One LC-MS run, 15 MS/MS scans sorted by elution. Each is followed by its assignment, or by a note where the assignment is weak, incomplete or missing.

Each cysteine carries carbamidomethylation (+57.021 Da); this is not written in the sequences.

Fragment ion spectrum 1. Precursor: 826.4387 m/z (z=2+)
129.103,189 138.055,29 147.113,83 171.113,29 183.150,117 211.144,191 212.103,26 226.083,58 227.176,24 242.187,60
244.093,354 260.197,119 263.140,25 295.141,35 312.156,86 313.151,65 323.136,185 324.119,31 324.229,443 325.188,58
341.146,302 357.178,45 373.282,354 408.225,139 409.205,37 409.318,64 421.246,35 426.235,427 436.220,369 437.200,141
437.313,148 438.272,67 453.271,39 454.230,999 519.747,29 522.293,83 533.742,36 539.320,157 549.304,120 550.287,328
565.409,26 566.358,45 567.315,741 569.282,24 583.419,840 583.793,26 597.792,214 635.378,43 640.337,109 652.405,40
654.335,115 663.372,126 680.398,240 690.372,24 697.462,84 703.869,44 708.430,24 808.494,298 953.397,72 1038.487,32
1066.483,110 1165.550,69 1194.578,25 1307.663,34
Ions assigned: 597.792 = b(12)++ | 654.335 = b(13)++ | 242.187 = b(2) | 703.869 = b(14)++ | 1307.663 = b(13) | 583.793 = y(13)-H2O++ | 1194.578 = b(12) | 569.282 = b(11)++
Sequence: KLPETGTHDSAGLVVAG (prob. 0.45)
Precursor neutral mass: 1650.863 Da

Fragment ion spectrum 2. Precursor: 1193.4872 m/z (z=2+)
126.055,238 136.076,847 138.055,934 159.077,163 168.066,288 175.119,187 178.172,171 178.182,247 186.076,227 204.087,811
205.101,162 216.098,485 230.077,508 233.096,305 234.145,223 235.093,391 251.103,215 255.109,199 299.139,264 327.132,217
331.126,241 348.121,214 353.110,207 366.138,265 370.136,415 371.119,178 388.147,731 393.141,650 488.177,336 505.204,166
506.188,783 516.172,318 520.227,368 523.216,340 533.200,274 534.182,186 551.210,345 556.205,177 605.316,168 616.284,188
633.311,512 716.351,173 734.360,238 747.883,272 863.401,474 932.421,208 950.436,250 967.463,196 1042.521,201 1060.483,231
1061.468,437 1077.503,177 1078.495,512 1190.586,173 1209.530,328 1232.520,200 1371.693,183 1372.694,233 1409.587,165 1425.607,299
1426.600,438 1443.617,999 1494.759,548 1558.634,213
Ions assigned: 1443.617 = y(13) | 136.076 = immonium Y | 388.147 = b(4) | 393.141 = int(NDY) | 633.311 = int(PNGNHL) | 1426.600 = y(13)-NH3 | 370.136 = b(4)-H2O | 235.093 = y(2) | 520.227 = int(PNGNH) | 551.210 = b(5) | 523.216 = a(5) | 1425.607 = y(13)-H2O | 533.200 = b(5)-H2O | 366.138 = y(3) | 331.126 = int(TND) | 327.132 = int(NDP) | 348.121 = y(3)-H2O | 1558.634 = y(14) | 1232.520 = y(11) | 255.109 = b(3)-H2O | 534.182 = b(5)-NH3 | 371.119 = b(4)-NH3 | 556.205 = int(NDYY) | 159.077 = b(2)
Sequence: GTNDYYNDPNGNHLTESQMTD (prob. 0.90)
PTMs: none
Calculated monoisotopic mass: 2384.9451 Da
Precursor neutral mass: 2384.960 Da

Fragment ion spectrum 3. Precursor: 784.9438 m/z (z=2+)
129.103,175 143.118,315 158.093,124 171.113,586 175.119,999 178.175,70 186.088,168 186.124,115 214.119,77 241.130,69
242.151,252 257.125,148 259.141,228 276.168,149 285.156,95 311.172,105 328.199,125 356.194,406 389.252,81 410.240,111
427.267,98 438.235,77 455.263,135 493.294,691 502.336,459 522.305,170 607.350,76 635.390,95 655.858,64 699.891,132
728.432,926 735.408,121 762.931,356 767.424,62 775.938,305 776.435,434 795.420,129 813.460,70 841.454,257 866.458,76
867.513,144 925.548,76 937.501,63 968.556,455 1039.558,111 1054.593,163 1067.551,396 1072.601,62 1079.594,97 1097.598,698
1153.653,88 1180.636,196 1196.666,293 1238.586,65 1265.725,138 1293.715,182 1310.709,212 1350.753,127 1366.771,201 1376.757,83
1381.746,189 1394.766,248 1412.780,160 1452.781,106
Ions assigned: 175.119 = y(1) | 728.432 = y(6) | 1097.598 = y(9)-NH3 | 493.294 = y(8)++ | 171.113 = b(2) | 502.336 = y(4) | 968.556 = y(8)-NH3 | 776.435 = prec-NH3++ | 356.194 = b(4) | 1067.551 = b(10) | 143.118 = a(2) | 775.938 = prec-H2O++ | 1196.666 = y(10)-NH3 | 841.454 = b(8) | 242.151 = b(3) | 1394.766 = b(13) | 259.141 = y(2)-NH3 | 1310.709 = y(11)-NH3 | 1366.771 = a(13) | 1180.636 = b(11) | 1381.746 = y(12)-NH3 | 1293.715 = b(12) | 186.088 = int(AN) | 276.168 = y(2) | 257.125 = int(AAN) | 867.513 = y(7)-NH3 | 1265.725 = a(12) | 455.263 = b(5) | 699.891 = y(12)++ | 328.199 = a(4) | 158.093 = y(1)-NH3 | 735.408 = y(13)++ | 186.124 = int(NV-CO) | 1039.558 = a(10) | 1452.781 = y(13)-NH3 | 427.267 = a(5) | 285.156 = int(ANV) | 1376.757 = b(13)-H2O | 389.252 = y(3) | 214.119 = int(NV) | 438.235 = b(5)-NH3 | 607.350 = y(10)++ | 813.460 = a(8) | 655.858 = y(11)-NH3++
Sequence: VAANVETRPELITR (prob. 0.99)
PTMs: none
Calculated monoisotopic mass: 1567.8682 Da
Precursor neutral mass: 1567.873 Da

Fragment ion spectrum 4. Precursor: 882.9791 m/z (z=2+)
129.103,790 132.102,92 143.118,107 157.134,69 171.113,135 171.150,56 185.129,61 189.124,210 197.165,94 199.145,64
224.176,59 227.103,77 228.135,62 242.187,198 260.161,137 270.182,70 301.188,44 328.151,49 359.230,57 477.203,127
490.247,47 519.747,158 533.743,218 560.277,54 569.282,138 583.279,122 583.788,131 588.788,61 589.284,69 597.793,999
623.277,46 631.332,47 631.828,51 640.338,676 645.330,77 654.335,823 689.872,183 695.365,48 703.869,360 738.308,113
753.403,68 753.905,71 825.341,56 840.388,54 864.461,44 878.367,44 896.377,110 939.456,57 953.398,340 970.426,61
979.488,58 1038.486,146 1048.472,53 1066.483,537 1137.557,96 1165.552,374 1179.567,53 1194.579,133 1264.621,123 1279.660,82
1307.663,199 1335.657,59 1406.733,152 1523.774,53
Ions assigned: 597.793 = b(12)++ | 654.335 = b(13)++ | 640.338 = y(14)-H2O++ | 703.869 = b(14)++ | 189.124 = y(2) | 1307.663 = b(13) | 242.187 = b(2) | 1406.733 = b(14) | 569.282 = b(11)++ | 260.161 = y(3) | 171.113 = y(2)-H2O | 1194.579 = b(12) | 1137.557 = b(11) | 132.102 = y(1) | 1279.660 = y(14)-H2O | 227.103 = int(PE) | 645.330 = b(13)-H2O++ | 753.905 = b(15)++ iso1 | 270.182 = int(GLV) | 589.284 = b(12)-NH3++ | 753.403 = b(15)++ | 199.145 = int(VV) | 228.135 = int(VAG) | 588.788 = b(12)-H2O++ | 224.176 = b(2)-H2O | 979.488 = b(9) | 359.230 = y(4) | 171.150 = int(VV-CO) | 560.277 = b(11)-H2O++ | 1523.774 = y(16) | 328.151 = int(PET) | 490.247 = b(9)++ | 623.277 = int(PETGTH) | 864.461 = b(8)
Sequence: KLPETGTHDSAGLVVAGL (prob. 0.99)
PTMs: none
Calculated monoisotopic mass: 1763.9418 Da
Precursor neutral mass: 1763.944 Da

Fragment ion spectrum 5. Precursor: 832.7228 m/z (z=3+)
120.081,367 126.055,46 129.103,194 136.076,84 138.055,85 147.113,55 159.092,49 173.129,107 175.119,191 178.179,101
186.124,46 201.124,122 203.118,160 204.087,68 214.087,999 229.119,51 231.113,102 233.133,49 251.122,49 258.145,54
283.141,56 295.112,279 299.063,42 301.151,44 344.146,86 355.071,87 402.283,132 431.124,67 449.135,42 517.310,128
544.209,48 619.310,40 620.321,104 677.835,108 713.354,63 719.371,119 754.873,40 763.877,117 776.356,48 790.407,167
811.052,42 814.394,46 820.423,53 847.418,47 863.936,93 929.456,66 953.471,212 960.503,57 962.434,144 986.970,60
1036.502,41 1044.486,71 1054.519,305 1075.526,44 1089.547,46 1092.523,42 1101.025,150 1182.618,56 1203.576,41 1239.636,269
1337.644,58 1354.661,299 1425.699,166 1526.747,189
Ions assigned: 120.081 = immonium F | 1054.519 = y(9) | 1354.661 = y(12) | 295.112 = b(2) | 1239.636 = y(11) | 953.471 = y(8) | 175.119 = y(1) | 1526.747 = y(14) | 790.407 = y(7) | 1425.699 = y(13) | 1101.025 = y(20)++ | 402.283 = y(3) | 517.310 = y(4) | 201.124 = int(SI) | 719.371 = y(6) | 763.877 = y(14)++ | 677.835 = y(12)++ | 173.129 = int(SI-CO) | 620.321 = y(11)++ | 231.113 = b(2)-CH4SO | 863.936 = y(16)++ | 344.146 = int(LDD) | 136.076 = immonium Y | 1044.486 = y(19)++ | 929.456 = y(17)++ | 713.354 = y(13)++ | 986.970 = y(18)++ | 1337.644 = y(12)-NH3 | 1182.618 = y(10) | 820.423 = y(15)++ | 229.119 = int(LD) | 186.124 = int(GK) | 301.151 = int(N(deam)GK) | 811.052 = prec-CH4SO+++ | 449.135 = int(DDMS) | 1036.502 = y(9)-H2O | 754.873 = y(14)-H2O++
Sequence: FM(ox)LDDMSITAN(deam)GKTYASDDVKR at M+1 (prob. 0.90)
PTMs: oxidation on M2 and deamidation on N11
Calculated monoisotopic mass: 2494.1356 Da
Precursor neutral mass: 2495.147 Da (M+1 peak)

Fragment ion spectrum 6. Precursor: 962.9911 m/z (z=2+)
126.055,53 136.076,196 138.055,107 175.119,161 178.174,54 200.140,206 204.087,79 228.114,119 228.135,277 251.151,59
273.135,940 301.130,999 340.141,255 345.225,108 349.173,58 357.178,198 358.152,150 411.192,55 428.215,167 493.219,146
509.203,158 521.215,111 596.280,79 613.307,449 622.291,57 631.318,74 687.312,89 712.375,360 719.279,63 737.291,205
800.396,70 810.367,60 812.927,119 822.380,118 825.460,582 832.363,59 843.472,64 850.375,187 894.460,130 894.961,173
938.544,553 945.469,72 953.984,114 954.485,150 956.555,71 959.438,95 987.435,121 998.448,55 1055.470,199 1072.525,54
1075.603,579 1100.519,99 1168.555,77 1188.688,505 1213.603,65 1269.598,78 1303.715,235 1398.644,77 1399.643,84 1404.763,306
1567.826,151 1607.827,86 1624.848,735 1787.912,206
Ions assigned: 301.130 = b(2) | 273.135 = a(2) | 1624.848 = y(15) | 825.460 = y(8) | 1075.603 = y(10) | 938.544 = y(9) | 1188.688 = y(11) | 613.307 = y(6) | 712.375 = y(7) | 1404.763 = y(13) | 340.141 = b(3)-H2O | 1303.715 = y(12) | 1787.912 = y(16) | 737.291 = b(6) | 136.076 = immonium Y | 850.375 = b(7) | 894.961 = y(16)++ iso1 | 175.119 = y(1) | 1567.826 = y(14) | 954.485 = prec-H2O++ iso1 | 358.152 = b(3) | 493.219 = a(4) | 894.460 = y(16)++ | 987.435 = b(8) | 812.927 = y(15)++ | 822.380 = a(7) | 953.984 = prec-H2O++ | 521.215 = b(4) | 345.225 = y(3) | 1100.519 = b(9) | 959.438 = a(8) | 1607.827 = y(15)-NH3 | 596.280 = y(6)-NH3 | 1213.603 = b(10) | 719.279 = b(6)-H2O | 832.363 = b(7)-H2O | 251.151 = int(LH) | 1072.525 = a(9)
Sequence: HYGYTDLHLLVGND(-h2o)GLR (prob. 0.85)
PTMs: dehydration on D14
Calculated monoisotopic mass: 1923.9591 Da
Precursor neutral mass: 1923.968 Da

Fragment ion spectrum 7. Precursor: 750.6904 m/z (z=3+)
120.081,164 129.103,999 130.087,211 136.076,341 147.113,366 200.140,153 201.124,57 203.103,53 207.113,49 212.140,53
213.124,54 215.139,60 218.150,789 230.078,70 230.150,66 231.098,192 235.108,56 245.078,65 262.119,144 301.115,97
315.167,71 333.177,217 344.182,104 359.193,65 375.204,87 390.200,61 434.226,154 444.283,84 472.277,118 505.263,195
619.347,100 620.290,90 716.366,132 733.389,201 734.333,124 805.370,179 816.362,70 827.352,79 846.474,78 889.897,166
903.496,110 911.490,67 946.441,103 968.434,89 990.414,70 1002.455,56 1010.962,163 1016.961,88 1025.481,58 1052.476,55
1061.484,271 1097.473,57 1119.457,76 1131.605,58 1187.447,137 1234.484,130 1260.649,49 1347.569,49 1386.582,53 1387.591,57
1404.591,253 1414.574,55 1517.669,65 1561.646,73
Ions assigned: 129.103 = y(1)-H2O | 218.150 = y(2) | 147.113 = y(1) | 136.076 = immonium Y | 1061.484 = y(19)++ | 1404.591 = y(13) | 333.177 = y(3) | 130.087 = y(1)-NH3 | 733.389 = b(6) | 505.263 = y(5) | 231.098 = int(TE) | 805.370 = y(8) | 889.897 = y(16)++ | 120.081 = immonium F | 1010.962 = y(18)++ | 434.226 = y(4) | 200.140 = y(2)-H2O | 262.119 = int(FN) | 716.366 = b(6)-NH3 | 1234.484 = y(11) | 734.333 = y(7) | 472.277 = b(4) | 903.496 = b(8) | 344.182 = int(TEI) | 946.441 = y(17)++ | 619.347 = b(5) | 301.115 = int(AND) | 620.290 = y(6) | 968.434 = y(9) | 1016.961 = b(18)++ | 375.204 = int(IFN) | 444.283 = a(4) | 846.474 = b(7) | 1119.457 = y(10) | 315.167 = y(3)-H2O | 816.362 = y(15)++ | 230.078 = int(ND) | 230.150 = b(2) | 1517.669 = y(14) | 359.193 = b(3) | 390.200 = int(EIF) | 1131.605 = b(10) | 201.124 = y(2)-NH3 | 1387.591 = y(13)-H2O iso1 | 1002.455 = y(18)-NH3++ | 235.108 = int(YA) | 1052.476 = b(19)++ | 213.124 = b(2)-NH3 | 203.103 = int(TE-CO) | 1386.582 = y(13)-H2O | 212.140 = b(2)-H2O | 1347.569 = y(12) | 207.113 = int(YA-CO)
Sequence: KTEIFNIGLDEYANDATDAK with a sodium ion in place of a proton (+21.982 Da) (unlocalised) (prob. 0.90)
Precursor neutral mass: 2249.049 Da

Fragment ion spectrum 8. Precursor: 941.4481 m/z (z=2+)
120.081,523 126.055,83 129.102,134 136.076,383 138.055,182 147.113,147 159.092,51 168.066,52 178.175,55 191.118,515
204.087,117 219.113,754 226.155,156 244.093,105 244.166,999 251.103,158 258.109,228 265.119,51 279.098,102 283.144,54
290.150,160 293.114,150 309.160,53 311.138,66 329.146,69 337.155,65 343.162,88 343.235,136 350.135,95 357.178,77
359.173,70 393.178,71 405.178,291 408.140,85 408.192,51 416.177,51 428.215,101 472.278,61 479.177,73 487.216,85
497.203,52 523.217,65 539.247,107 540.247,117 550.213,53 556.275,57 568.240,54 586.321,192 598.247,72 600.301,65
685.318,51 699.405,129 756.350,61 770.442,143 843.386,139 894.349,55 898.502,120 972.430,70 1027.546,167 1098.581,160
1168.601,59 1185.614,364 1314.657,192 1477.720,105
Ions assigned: 244.166 = y(2) | 219.113 = b(2) | 120.081 = immonium F | 191.118 = a(2) | 136.076 = immonium Y | 1185.614 = y(11) | 405.178 = b(4) | 258.109 = int(EQ) | 1314.657 = y(12) | 586.321 = y(5) | 1027.546 = y(9) | 290.150 = b(3) | 1098.581 = y(10) | 251.103 = int(DY-CO) | 226.155 = y(2)-H2O | 293.114 = int(YE) | 147.113 = y(1) | 770.442 = y(7) | 343.235 = y(3) | 129.102 = y(1)-H2O | 699.405 = y(6) | 898.502 = y(8) | 540.247 = a(5) | 244.093 = int(NE) | 1477.720 = y(13) | 279.098 = int(DY) | 428.215 = int(ALNE) | 350.135 = int(ADY) | 343.162 = int(NEV) | 408.140 = int(DYE) | 357.178 = int(LNE) | 479.177 = int(ADYE) | 329.146 = int(AEQ) | 311.138 = int(AEQ-H2O) | 472.278 = y(4) | 568.240 = b(5) | 416.177 = int(SAEQ) | 265.119 = int(YE-CO)
Sequence: FAADYESAEQALNEVPK (prob. 0.99)
PTMs: none
Calculated monoisotopic mass: 1880.8792 Da
Precursor neutral mass: 1880.882 Da

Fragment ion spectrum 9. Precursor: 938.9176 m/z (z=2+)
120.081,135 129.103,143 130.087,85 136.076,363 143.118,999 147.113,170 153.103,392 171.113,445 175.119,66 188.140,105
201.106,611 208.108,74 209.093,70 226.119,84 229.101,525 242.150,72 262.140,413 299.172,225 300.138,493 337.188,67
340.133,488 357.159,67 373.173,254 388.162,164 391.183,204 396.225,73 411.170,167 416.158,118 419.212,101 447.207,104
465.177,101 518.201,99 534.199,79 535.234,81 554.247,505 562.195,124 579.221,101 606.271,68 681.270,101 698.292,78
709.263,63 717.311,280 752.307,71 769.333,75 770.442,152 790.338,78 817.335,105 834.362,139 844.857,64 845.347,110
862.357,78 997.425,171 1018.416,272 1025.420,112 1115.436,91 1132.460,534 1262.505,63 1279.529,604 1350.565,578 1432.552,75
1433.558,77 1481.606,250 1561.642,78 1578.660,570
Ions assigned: 143.118 = a(2) | 201.106 = int(PM-CO) | 1279.529 = y(10) | 1350.565 = y(11) | 1578.660 = y(13) | 1132.460 = y(9) | 229.101 = int(PM) | 554.247 = y(4) | 300.138 = int(PMA) | 171.113 = b(2) | 262.140 = y(2) | 153.103 = b(2)-H2O | 136.076 = immonium Y | 717.311 = y(5) | 1018.416 = y(8) | 373.173 = y(3)-H2O | 1481.606 = y(12) | 299.172 = b(3) | 391.183 = y(3) | 147.113 = y(1) | 129.103 = y(1)-H2O | 120.081 = immonium F | 416.158 = int(FND(-h2o)G) | 845.347 = y(14)-NH3++ | 447.207 = int(PMAF) | 465.177 = int(D(-h2o)GFY) | 1115.436 = y(9)-NH3 | 130.087 = y(1)-NH3 | 226.119 = int(QP) | 1561.642 = y(13)-NH3 | 396.225 = b(4) | 242.150 = int(LQ) | 357.159 = int(QPM) | 844.857 = y(14)-H2O++ | 1262.505 = y(10)-NH3
Sequence: GLQPMAFND(-h2o)GFYYEDK (prob. 0.85)
PTMs: dehydration on D9
Calculated monoisotopic mass: 1875.8138 Da
Precursor neutral mass: 1875.821 Da

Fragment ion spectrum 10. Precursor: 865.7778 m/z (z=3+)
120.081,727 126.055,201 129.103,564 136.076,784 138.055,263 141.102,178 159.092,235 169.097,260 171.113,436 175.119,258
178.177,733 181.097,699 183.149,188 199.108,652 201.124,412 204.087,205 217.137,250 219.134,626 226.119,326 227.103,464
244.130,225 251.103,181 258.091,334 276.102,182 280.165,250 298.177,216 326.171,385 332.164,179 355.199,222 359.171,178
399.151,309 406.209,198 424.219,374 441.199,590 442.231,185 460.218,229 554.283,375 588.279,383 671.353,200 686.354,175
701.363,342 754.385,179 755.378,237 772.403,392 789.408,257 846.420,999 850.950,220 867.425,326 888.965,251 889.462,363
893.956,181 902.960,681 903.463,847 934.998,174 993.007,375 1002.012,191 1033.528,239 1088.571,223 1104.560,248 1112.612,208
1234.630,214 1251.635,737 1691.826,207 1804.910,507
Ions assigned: 846.420 = b(15)++ | 903.463 = y(17)-H2O++ | 136.076 = immonium Y | 1251.635 = b(11) | 120.081 = immonium F | 181.097 = b(2)-H2O | 902.960 = b(16)++ | 199.108 = b(2) | 219.134 = y(2) | 441.199 = int(PEVD) | 1804.910 = b(16) | 227.103 = int(PE) | 171.113 = a(2) | 201.124 = y(2)-H2O | 772.403 = b(7) | 326.171 = int(PEV) | 588.279 = b(5) | 554.283 = int(PEVDL) | 993.007 = b(18)-H2O++ | 701.363 = b(6) | 258.091 = int(GSM-H2O) | 226.119 = int(VGS-H2O) | 280.165 = int(PTV-H2O) | 755.378 = b(7)-NH3 | 460.218 = b(4) | 244.130 = int(VGS) | 1088.571 = b(10) | 355.199 = int(PTVG) | 298.177 = int(PTV) | 1691.826 = b(15) | 671.353 = int(PFNQLA) | 1002.012 = b(18)++ | 442.231 = int(PTVGS) | 276.102 = int(GSM) | 893.956 = b(16)-H2O++ | 332.164 = y(3)-H2O | 754.385 = b(7)-H2O | 359.171 = int(PFN)
Sequence: TPFNQLASTKYPEVDLPTVGSMLS (prob. 0.90)
PTMs: none
Calculated monoisotopic mass: 2594.2938 Da
Precursor neutral mass: 2594.312 Da

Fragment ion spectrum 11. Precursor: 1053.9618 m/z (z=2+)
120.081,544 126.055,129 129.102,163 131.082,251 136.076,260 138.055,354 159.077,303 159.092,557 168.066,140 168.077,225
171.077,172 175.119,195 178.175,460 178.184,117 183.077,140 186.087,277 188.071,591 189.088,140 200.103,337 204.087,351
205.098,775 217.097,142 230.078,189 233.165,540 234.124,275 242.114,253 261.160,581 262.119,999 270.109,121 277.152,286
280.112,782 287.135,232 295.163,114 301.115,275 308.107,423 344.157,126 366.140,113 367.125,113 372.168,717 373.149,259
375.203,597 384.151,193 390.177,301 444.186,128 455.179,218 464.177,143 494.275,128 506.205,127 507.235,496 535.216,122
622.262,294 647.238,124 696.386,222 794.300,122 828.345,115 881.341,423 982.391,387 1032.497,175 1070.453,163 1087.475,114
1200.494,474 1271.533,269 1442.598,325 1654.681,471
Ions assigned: 262.119 = y(2) | 205.098 = y(1) | 372.168 = y(3)-H2O | 375.203 = b(3) | 261.160 = b(2) | 159.092 = immonium W | 120.081 = immonium F | 233.165 = a(2) | 390.177 = y(3) | 301.115 = int(AND) | 136.076 = immonium Y | 373.149 = y(3)-NH3 | 287.135 = int(SAQ) | 1070.453 = b(9)-NH3 | 464.177 = int(YAND) | 444.186 = y(4)-NH3 | 344.157 = int(SAQG) | 1087.475 = b(9)
Sequence: IFNFGTDEYANDATSAQGW (prob. 0.90)
PTMs: none
Calculated monoisotopic mass: 2105.8967 Da
Precursor neutral mass: 2105.909 Da

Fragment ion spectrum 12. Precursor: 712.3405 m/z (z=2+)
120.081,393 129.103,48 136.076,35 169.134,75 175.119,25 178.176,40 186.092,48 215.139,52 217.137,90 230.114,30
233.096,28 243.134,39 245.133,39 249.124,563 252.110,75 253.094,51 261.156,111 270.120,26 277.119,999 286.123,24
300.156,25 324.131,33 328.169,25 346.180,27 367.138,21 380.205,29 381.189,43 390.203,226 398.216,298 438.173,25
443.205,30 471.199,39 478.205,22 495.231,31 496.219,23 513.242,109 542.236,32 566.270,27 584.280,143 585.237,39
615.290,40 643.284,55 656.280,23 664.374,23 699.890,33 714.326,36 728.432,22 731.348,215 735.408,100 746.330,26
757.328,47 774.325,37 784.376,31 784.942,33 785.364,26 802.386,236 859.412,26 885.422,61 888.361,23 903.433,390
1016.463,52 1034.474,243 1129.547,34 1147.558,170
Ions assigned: 277.119 = b(2) | 249.124 = a(2) | 120.081 = immonium F | 903.433 = y(8) | 398.216 = y(3) | 1034.474 = y(9) | 802.386 = y(7) | 390.203 = b(3) | 731.348 = y(6) | 1147.558 = y(10) | 584.280 = y(5) | 261.156 = y(2) | 513.242 = y(4) | 217.137 = int(LM-CO) | 252.110 = int(HN) | 885.422 = y(8)-H2O | 215.139 = int(EL-CO) | 1016.463 = y(9)-H2O | 253.094 = int(DH) | 129.103 = y(1)-H2O | 381.189 = y(3)-NH3 | 245.133 = int(LM) | 243.134 = int(EL) | 471.199 = int(FADH) | 714.326 = y(6)-NH3 | 1129.547 = y(10)-H2O | 324.131 = int(ADH) | 495.231 = y(4)-H2O | 784.376 = y(7)-H2O | 380.205 = y(3)-H2O | 233.096 = int(MT) | 346.180 = int(LMT) | 566.270 = y(5)-H2O | 785.364 = y(7)-NH3 | 438.173 = int(ADHN) | 328.169 = int(LMT-H2O) | 496.219 = y(4)-NH3 | 367.138 = int(DHN)
Sequence: FELMTAFADHNK (prob. 0.99)
PTMs: none
Calculated monoisotopic mass: 1422.6602 Da
Precursor neutral mass: 1422.666 Da

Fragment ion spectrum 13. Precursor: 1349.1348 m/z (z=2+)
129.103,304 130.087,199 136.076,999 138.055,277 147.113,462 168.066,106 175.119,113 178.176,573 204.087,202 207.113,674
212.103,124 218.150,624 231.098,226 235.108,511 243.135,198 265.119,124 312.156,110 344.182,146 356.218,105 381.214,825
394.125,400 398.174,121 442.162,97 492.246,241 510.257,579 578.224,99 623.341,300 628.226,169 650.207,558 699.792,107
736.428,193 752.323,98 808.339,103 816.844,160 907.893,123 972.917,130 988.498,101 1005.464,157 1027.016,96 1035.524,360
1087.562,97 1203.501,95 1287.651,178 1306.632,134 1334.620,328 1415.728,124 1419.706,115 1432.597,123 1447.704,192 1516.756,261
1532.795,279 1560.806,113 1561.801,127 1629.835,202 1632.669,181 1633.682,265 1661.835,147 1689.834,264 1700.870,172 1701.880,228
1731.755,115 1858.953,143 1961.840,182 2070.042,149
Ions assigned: 136.076 = immonium Y | 381.214 = y(3) | 207.113 = a(2) | 218.150 = y(2) | 510.257 = y(4) | 235.108 = b(2) | 147.113 = y(1) | 394.125 = int(YDD) | 1035.524 = y(19)++ | 129.103 = y(1)-H2O | 623.341 = y(5) | 1633.682 = b(15) iso1 | 1516.756 = y(13) | 492.246 = y(4)-H2O | 1701.880 = y(15) iso1 | 231.098 = int(TE) | 1629.835 = y(14) | 130.087 = y(1)-NH3 | 243.135 = int(EL) | 736.428 = y(6) | 1961.840 = b(18) | 1632.669 = b(15) | 1287.651 = y(11) | 1700.870 = y(15) | 628.226 = b(5) | 2070.042 = y(19) | 344.182 = int(TEL) | 1858.953 = y(17) | 212.103 = int(PN) | 398.174 = b(3) | 1731.755 = b(16) | 356.218 = int(ELI) | 442.162 = int(YYD) | 1027.016 = y(19)-NH3++
Sequence: AYYDDPNGTALTQAEVTELIEYAK and a sodium ion in place of a proton (+21.982 Da), position not fixed by the fragments (prob. 0.90)
Precursor neutral mass: 2696.255 Da

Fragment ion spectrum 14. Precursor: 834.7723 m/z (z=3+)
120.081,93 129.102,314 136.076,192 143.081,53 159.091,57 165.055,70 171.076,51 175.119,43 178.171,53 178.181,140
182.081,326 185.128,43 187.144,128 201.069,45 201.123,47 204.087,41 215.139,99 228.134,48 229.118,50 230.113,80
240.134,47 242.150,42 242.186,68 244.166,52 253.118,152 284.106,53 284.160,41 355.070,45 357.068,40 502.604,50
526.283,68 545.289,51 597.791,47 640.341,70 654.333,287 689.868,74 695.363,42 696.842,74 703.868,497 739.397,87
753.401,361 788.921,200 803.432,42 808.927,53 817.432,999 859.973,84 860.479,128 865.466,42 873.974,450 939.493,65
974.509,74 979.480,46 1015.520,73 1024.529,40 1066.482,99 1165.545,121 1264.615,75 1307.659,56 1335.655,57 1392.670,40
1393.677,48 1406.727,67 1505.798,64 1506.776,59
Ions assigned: 817.432 = b(17)++ | 703.868 = b(14)++ | 873.974 = b(18)++ | 753.401 = b(15)++ | 182.081 = y(1) | 654.333 = b(13)++ | 788.921 = b(16)++ | 136.076 = immonium Y | 253.118 = y(2) | 187.144 = int(TL-CO) | 215.139 = int(TL) | 242.186 = b(2) | 1406.727 = b(14) | 939.493 = b(19)++ | 1505.798 = b(15) | 1307.659 = b(13) | 143.081 = int(AA) | 228.134 = int(VAG) | 597.791 = b(12)++ | 979.480 = b(9) | 185.128 = int(LA) | 242.150 = int(AGL) | 865.466 = b(18)-NH3++ | 1024.529 = b(21)-H2O++
Sequence: KLPETGTHDSAGLVVAGLMSTLAAY (prob. 0.99)
PTMs: none
Calculated monoisotopic mass: 2501.2836 Da
Precursor neutral mass: 2501.295 Da

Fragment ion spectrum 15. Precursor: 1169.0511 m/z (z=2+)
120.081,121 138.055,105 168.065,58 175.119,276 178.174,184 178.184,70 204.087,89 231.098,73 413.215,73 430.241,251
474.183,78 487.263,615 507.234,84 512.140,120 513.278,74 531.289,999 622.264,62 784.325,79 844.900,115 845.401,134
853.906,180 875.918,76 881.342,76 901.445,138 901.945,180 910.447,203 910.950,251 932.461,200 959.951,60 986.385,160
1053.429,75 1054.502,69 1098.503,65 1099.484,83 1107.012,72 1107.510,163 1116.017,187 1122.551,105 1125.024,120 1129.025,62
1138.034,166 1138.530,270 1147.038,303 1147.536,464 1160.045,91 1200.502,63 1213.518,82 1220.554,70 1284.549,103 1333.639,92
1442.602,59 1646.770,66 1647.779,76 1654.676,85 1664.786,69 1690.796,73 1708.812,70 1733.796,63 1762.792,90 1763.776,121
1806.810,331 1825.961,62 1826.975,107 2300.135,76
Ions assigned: nothing assigned
Sequence: unassigned
Precursor neutral mass: 2336.088 Da

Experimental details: The proteins underwent trypsin digestion. MS instrument: Orbitrap Fusion Lumos | fragmentation: HCD.